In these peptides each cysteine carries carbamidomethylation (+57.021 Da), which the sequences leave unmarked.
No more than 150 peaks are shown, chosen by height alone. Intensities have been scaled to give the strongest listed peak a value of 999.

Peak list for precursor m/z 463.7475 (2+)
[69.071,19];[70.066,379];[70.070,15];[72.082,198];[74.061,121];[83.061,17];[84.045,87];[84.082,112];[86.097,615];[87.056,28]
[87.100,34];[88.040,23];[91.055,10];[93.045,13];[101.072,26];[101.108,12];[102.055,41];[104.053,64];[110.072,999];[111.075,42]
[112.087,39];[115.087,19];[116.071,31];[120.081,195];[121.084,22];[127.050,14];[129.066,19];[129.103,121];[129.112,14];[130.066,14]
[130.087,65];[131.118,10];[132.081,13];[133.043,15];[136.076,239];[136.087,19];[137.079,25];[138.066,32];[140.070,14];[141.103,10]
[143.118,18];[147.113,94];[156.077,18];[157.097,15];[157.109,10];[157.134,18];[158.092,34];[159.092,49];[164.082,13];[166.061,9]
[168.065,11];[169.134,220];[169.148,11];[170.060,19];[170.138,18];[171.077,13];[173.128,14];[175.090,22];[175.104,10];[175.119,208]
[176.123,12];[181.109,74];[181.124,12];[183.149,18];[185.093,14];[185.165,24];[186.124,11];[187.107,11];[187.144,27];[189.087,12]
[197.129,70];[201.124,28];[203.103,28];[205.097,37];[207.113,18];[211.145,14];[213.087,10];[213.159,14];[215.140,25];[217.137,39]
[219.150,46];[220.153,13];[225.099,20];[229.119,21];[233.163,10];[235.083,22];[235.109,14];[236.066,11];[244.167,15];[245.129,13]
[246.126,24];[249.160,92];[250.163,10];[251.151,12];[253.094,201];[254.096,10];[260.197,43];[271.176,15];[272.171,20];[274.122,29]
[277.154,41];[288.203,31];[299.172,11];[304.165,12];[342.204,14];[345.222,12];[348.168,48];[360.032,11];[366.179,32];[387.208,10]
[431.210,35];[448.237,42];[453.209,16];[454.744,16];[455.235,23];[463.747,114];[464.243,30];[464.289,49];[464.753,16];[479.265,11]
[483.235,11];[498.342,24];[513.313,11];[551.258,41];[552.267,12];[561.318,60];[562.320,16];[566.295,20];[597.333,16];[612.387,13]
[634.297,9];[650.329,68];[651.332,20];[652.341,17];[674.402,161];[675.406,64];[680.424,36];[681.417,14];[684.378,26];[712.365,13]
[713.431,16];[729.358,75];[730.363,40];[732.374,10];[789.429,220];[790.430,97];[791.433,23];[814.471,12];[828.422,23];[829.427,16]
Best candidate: HDLICLR - 0.99
Calculated mass: 925.4804 Da
Share of listed intensity explained: 46%
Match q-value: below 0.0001
Neutral mass: 925.480 Da
Residues the ladder does not order: none
Peak labels: 110.072 is imm H, 86.097 is imm L/I, 789.429 is y6, 175.119 is y1, 253.094 is b2, 674.402 is y5, 463.747 is precursor++, 790.430 is y6 isotope, 675.406 is y5 isotope, 561.318 is y4, 348.168 is b3-H2O, 111.075 is imm H isotope, 448.237 is y3, 112.087 is imm R-NH3, 431.210 is y3-NH3, 158.092 is y1-NH3, 87.100 is imm L/I isotope, 366.179 is b3, 288.203 is y2, 274.122 is IC internal, 201.124 is DL-CO internal, 246.126 is IC-CO internal, 455.235 is precursor-NH3++, 791.433 is y6 2nd isotope, 88.040 is imm D, 235.083 is b2-H2O, 229.119 is DL internal, 225.099 is a2, 454.744 is precursor-H2O++, 562.320 is y4 isotope, 133.043 is imm C(cam), 271.176 is y2-NH3, 129.112 is imm R, 342.204 is DLI internal, 176.123 is y1 isotope, 479.265 is b4, 254.096 is b2 isotope, 157.109 is y1-H2O, 387.208 is LIC internal

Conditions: The proteins underwent trypsin digestion. Fragmentation was done with HCD.